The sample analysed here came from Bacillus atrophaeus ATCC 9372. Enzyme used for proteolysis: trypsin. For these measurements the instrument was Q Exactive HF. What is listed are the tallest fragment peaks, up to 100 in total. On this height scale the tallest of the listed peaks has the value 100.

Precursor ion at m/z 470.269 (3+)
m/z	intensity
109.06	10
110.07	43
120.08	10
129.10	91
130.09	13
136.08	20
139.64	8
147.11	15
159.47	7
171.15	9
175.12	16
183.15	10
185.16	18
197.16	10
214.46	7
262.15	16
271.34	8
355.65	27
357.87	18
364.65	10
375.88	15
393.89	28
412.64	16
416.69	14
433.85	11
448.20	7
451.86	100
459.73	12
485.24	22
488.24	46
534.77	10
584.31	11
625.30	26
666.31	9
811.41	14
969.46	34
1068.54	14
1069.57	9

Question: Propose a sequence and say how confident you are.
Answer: KIVVSASVHPESR
Confidence in the match: 99%

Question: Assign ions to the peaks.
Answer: {"y4": 488.24, "H immonium": 110.07, "y9": 969.46, "y5": 625.30, "y9²⁺": 485.24, "y2": 262.15, "y1": 175.12, "y10": 1068.54, "y7": 811.41, "y11²⁺": 584.31, "y10²⁺": 534.77}